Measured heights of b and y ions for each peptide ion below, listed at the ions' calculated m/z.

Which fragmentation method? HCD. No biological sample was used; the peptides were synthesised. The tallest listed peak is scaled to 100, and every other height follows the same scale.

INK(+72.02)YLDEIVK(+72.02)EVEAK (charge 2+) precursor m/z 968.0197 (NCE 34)
147.113	32	y1
218.150	21	y2
228.134	40	b2
428.250	100	b3
446.261	28	y4
575.304	33	y5
775.420	42	y6
874.488	38	y7
1116.615	19	y9
1231.642	50	y10
1344.726	59	y11
1507.789	40	y12

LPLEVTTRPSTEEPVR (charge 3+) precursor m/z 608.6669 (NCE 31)
175.119	28	y1
211.144	46	b2
274.187	1	y2
315.166	2	y5++
324.228	2	b3
365.690	1	y6++
371.240	14	y3
453.271	7	b4
455.771	1	b8++
457.733	2	y8++
500.283	6	y4
535.783	3	y9++
547.814	1	b10++
552.339	2	b5
586.307	12	y10++
629.325	1	y5
636.831	39	y11++
653.387	1	b6
662.859	1	b12++
686.365	52	y12++
730.373	1	y6
750.886	100	y13++
807.428	97	y14++
817.405	1	y7
855.955	40	y15++
910.536	1	b8
914.458	11	y8
1070.559	1	y9

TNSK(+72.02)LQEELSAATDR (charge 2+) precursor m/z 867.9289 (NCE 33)
175.119	72	y1
216.098	33	b2
303.130	13	b3
391.194	17	y3
462.231	18	y4
503.246	16	b4
533.268	16	y5
616.330	12	b5
620.300	31	y6
733.384	38	y7
862.427	45	y8
991.469	77	y9
1119.528	100	y10
1232.612	84	y11
1432.728	11	y12
1519.760	9	y13

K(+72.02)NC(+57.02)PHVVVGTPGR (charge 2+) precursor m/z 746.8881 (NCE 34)
175.119	14	y1
232.140	2	y2
315.166	45	b2
329.193	33	y3
430.241	6	y4
461.267	23	y9++
487.262	45	y5
509.793	14	y10++
586.331	46	y6
685.399	78	y7
784.468	48	y8
907.445	3	b7
921.526	24	y9
1018.579	100	y10
1063.535	13	b9